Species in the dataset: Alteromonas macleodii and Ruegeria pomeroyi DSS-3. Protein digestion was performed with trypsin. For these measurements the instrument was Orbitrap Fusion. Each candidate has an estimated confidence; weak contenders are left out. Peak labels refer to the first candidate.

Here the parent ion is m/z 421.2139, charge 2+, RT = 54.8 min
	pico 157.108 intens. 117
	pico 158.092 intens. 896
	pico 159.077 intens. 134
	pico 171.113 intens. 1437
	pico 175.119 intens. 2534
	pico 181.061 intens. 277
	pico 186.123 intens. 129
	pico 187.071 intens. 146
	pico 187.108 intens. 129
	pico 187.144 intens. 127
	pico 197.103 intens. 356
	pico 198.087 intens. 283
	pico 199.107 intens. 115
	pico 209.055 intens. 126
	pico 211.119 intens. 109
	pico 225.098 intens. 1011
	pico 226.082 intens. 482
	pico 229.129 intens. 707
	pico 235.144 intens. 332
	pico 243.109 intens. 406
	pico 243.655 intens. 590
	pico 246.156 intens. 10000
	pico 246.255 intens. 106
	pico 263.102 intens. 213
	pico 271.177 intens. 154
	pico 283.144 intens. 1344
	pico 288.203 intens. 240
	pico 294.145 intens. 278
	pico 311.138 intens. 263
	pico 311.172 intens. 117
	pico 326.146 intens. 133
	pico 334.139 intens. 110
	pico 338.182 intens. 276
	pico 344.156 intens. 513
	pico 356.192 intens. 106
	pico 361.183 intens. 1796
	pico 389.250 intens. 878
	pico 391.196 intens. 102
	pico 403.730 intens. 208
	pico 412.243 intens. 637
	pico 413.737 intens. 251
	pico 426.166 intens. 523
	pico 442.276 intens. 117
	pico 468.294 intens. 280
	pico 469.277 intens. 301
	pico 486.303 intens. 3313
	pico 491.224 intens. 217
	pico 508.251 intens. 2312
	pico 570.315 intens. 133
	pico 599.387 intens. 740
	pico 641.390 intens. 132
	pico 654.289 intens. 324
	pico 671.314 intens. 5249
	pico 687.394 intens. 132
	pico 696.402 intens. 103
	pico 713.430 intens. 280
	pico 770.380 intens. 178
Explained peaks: y1 175.119, y2 246.156, y3 361.183, y4 508.251, y5 671.314, y6 770.380, b2 171.113, y1-H2O 157.108, y1-NH3 158.092, y2-NH3 229.129, y3-NH3 344.156, y4-NH3 491.224, y5-NH3 654.289, internal DA-CO 159.077, internal DA 187.071, internal FD 263.102, internal YF-CO 283.144, internal YF 311.138, internal FDA 334.139, internal YFD 426.166
Sequences that fit:
1) AVYFDAR: 99%
Modifications: none | Calculated mass: 840.4130 Da | Precursor mass error: +0.3 ppm | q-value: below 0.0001 | Neutral mass: 840.413 Da | Order taken from the database: none
Further peaks fit a co-eluting peptide: QNLPTLR (2+, m/z 421.25): b2 243.109, y2 288.203, b3 356.192, y3 389.250, y4 486.303, y5 599.387, y6 713.430